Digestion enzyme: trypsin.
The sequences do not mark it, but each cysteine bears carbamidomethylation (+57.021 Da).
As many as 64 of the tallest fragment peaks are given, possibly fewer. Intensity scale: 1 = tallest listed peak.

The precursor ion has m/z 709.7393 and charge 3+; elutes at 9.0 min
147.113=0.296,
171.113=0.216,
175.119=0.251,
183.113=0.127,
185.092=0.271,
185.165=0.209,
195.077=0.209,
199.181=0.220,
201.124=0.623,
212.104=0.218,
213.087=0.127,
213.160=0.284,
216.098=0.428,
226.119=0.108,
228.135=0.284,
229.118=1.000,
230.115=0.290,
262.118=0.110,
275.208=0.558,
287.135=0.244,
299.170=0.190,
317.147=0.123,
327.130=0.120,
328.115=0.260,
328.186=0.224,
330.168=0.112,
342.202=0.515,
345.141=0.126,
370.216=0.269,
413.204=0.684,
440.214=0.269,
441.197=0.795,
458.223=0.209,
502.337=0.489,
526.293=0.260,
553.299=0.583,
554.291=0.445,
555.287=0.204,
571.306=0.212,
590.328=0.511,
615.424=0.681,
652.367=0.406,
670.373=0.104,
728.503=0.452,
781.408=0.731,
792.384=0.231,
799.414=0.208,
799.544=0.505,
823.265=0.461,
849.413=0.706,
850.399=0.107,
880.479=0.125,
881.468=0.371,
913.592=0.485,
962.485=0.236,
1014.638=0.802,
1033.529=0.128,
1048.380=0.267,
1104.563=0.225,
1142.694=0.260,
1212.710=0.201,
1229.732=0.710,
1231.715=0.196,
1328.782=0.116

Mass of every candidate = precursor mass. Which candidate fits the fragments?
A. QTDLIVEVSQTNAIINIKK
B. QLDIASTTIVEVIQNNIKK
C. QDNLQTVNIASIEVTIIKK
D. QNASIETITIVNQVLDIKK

QTDLIVEVSQTNAIINIKK, option A.

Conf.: 0.99
Matched peaks:
| m/z | ion |
|---|---|
| 147.113 | y1 |
| 185.165 | internal-IV-CO |
| 201.124 | internal-DL-CO |
| 212.104 | b2-H2O |
| 213.087 | b2-NH3 |
| 213.160 | internal-IV |
| 216.098 | internal-SQ |
| 228.135 | internal-IN |
| 229.118 | internal-DL |
| 230.115 | b2 |
| 275.208 | y2 |
| 287.135 | internal-TNA |
| 299.170 | internal-NAI |
| 317.147 | a3 |
| 327.130 | b3-H2O |
| 328.115 | b3-NH3 |
| 328.186 | internal-VEV |
| 330.168 | internal-TDL |
| 342.202 | internal-DLI |
| 345.141 | b3 |
| 440.214 | b4-H2O |
| 441.197 | b4-NH3 |
| 458.223 | b4 |
| 502.337 | y4 |
| 553.299 | b5-H2O |
| 554.291 | b5-NH3 |
| 555.287 | b5-NH3 iso1 |
| 571.306 | b5 |
| 615.424 | y5 |
| 652.367 | b6-H2O |
| 670.373 | b6 |
| 728.503 | y6 |
| 781.408 | b7-H2O |
| 799.414 | b7 |
| 799.544 | y7 |
| 880.479 | b8-H2O |
| 881.468 | b8-NH3 |
| 913.592 | y8 |
| 1014.638 | y9 |
| 1142.694 | y10 |
| 1212.710 | y11-NH3 |
| 1229.732 | y11 |
| 1328.782 | y12 |